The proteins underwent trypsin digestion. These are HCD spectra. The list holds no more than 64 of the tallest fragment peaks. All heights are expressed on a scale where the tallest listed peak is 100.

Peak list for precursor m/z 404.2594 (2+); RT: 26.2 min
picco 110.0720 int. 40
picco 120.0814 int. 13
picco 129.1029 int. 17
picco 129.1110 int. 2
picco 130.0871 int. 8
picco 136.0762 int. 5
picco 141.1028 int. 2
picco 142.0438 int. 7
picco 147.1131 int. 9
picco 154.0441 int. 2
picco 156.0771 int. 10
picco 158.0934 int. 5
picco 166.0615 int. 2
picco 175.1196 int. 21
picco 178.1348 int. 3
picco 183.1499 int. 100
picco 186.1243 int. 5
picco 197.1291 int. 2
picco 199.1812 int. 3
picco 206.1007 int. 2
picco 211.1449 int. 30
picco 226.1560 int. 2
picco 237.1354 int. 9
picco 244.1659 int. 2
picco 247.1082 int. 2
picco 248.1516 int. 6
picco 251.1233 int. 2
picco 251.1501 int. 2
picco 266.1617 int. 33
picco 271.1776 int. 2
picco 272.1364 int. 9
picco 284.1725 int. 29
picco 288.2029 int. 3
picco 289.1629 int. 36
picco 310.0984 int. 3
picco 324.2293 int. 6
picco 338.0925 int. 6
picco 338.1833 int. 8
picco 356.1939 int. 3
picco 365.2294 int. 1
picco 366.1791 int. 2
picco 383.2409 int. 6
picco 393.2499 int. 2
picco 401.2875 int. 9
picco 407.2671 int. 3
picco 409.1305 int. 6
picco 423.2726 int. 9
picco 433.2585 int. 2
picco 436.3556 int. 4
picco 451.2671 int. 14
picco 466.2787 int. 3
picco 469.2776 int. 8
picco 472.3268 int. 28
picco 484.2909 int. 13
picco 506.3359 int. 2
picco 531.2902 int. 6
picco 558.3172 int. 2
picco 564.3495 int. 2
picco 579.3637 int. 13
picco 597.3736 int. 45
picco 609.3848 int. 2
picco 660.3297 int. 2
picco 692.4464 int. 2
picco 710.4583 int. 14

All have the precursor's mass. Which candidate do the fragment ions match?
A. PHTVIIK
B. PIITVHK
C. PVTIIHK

Selected: B, PIITVHK.

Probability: 99%
Peak assignments:
| m/z | ion |
|---|---|
| 110.07 | imm(H) |
| 129.10 | y1-18 |
| 130.09 | y1-17 |
| 147.11 | y1 |
| 183.15 | a2 |
| 211.14 | b2 |
| 237.14 | VH internal |
| 266.16 | y2-18 |
| 284.17 | y2 |
| 324.23 | b3 |
| 338.18 | TVH internal |
| 365.23 | y3-18 |
| 383.24 | y3 |
| 407.27 | b4-18 |
| 451.27 | ITVH internal |
| 466.28 | y4-18 |
| 484.29 | y4 |
| 506.34 | b5-18 |
| 579.36 | y5-18 |
| 597.37 | y5 |
| 692.45 | y6-18 |
| 710.46 | y6 |